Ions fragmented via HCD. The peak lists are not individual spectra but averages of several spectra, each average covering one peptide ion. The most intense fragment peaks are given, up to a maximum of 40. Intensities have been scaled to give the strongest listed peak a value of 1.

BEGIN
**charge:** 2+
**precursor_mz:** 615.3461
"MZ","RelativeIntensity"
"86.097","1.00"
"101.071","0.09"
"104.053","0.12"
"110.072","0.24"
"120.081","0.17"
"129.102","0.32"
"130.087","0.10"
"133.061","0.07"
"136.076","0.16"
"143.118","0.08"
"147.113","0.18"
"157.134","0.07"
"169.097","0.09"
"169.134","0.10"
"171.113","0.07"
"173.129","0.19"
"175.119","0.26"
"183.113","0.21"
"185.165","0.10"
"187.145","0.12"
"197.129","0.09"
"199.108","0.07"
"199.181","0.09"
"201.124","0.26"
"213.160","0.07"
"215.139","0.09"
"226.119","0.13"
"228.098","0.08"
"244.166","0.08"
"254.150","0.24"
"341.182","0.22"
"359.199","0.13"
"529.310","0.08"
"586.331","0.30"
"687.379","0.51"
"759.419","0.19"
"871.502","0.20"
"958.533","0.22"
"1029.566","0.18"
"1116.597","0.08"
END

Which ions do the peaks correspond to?
- y1, 175.119
- y5, 529.310
- y6, 586.331
- y7, 687.379
- y11, 1029.566
- y12, 1116.597
- b2, 201.124
- b11, 958.533
- b2-H2O, 183.113
- b3-H2O, 254.150
- b4-H2O, 341.182
- a2, 173.129
- a3, 244.166
- internal GL-CO, 143.118
- internal GL, 171.113
- internal SASL, 359.199
- immonium L/I, 86.097

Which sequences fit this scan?
LSASLATGGLSPR
Posterior probability: 0.99
Other possibilities: none in contention

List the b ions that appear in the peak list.
b2 and b11.

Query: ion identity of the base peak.
The peak at m/z 86.097 comes from immonium L/I, that is, the immonium ion of leucine or isoleucine.

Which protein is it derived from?
Deoxyribodipyrimidine photo-lyase (phrB, P00914), residues 238 to 250.

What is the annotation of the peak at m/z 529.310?
The peak at m/z 529.310 is assigned to y5, which represents the last 5 residues (GLSPR), charge 1+.